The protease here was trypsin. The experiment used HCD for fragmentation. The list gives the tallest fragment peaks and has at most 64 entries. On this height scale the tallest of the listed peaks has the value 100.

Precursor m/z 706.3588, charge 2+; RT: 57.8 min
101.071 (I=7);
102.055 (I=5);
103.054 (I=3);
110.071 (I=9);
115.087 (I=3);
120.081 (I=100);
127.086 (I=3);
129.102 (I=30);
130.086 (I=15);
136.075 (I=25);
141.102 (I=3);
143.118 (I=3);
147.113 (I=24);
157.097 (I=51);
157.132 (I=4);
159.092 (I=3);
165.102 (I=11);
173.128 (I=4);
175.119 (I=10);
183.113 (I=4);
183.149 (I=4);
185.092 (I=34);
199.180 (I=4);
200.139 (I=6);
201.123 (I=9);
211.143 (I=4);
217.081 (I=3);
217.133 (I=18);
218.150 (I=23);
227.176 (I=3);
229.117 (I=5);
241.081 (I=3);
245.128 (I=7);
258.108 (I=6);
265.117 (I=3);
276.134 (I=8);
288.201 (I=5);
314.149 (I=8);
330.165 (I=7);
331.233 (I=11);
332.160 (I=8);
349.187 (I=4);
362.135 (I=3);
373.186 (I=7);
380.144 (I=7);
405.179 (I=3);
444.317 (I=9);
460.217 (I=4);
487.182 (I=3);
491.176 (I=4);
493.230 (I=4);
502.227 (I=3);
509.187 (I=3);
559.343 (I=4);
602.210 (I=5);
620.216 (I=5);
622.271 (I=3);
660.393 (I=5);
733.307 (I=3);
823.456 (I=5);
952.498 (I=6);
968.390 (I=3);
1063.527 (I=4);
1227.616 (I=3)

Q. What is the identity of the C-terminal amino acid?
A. Lysine, symbol K.

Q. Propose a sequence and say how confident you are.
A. SPFQEYTDLLAK - 0.99

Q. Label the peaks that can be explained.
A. 101.071 -> imm. Q | 102.055 -> imm. E | 120.081 -> imm. F | 129.102 -> y1-H2O | 130.086 -> y1-NH3 | 136.075 -> imm. Y | 147.113 -> y1 | 157.097 -> a2 | 185.092 -> b2 | 199.180 -> int. LL-CO | 200.139 -> y2-H2O | 201.123 -> y2-NH3 | 217.081 -> int. TD | 217.133 -> int. PF-CO | 218.150 -> y2 | 227.176 -> int. LL | 229.117 -> int. DL | 245.128 -> int. PF | 258.108 -> int. QE | 265.117 -> int. YT | 276.134 -> int. FQ | 314.149 -> b3-H2O | 330.165 -> int. TDL | 331.233 -> y3 | 332.160 -> b3 | 362.135 -> int. YTD-H2O | 373.186 -> int. PFQ | 380.144 -> int. YTD | 405.179 -> int. FQE | 444.317 -> y4 | 460.217 -> b4 | 493.230 -> int. YTDL | 502.227 -> int. PFQE | 509.187 -> int. EYTD | 559.343 -> y5 | 660.393 -> y6 | 823.456 -> y7 | 952.498 -> y8 | 968.390 -> b8 | 1063.527 -> y9-NH3 | 1227.616 -> y10

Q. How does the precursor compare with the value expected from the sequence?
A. Computed m/z 706.3588, giving 0.0 ppm error.

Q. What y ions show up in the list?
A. y1, y2, y3, y4, y5, y6, y7, y8 and y10.